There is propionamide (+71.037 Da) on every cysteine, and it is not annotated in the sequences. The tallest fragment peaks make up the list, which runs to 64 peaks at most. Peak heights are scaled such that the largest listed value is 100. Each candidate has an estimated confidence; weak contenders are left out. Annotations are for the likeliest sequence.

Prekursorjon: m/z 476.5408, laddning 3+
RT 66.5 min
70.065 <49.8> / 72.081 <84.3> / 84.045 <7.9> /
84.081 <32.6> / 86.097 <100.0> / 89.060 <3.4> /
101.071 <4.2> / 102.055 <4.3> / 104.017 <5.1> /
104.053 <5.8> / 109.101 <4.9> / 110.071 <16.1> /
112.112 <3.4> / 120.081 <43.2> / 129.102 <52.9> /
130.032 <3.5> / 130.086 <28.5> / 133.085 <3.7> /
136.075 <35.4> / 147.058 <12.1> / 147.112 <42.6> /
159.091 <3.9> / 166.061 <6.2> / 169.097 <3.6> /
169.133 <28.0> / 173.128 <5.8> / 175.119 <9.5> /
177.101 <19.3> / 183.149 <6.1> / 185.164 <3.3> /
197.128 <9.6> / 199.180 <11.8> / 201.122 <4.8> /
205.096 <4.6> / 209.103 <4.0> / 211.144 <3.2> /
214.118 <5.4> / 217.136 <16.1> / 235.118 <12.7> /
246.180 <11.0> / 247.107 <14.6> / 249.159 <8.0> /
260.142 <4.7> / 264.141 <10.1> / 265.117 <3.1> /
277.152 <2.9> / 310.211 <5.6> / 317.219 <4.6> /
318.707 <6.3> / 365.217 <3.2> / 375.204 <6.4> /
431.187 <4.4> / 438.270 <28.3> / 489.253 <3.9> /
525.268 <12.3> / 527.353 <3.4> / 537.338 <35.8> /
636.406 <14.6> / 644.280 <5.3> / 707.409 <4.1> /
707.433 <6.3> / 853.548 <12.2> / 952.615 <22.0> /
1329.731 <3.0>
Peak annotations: 86.097 = imm(L/I), 129.102 = y1-H2O, 120.081 = imm(F), 147.112 = y1, 136.075 = imm(Y), 84.081 = imm(K-NH3), 130.086 = y1-NH3, 110.071 = imm(H), 84.045 = imm(E-H2O), 104.053 = imm(M), 644.280 = y5, 102.055 = a1, 265.117 = a2
Proposed peptides:
  EYGFCIMDNHK [60%]

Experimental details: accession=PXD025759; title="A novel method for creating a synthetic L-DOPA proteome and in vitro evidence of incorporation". Sample: Homo sapiens. Experimental condition: strain: SH-SY5Y; material: cell lysate tryptic digest (pooled, untreated cells); treatment: none (unconverted control digest); dose: none. The proteins had been digested by trypsin. Instrument: Q Exactive.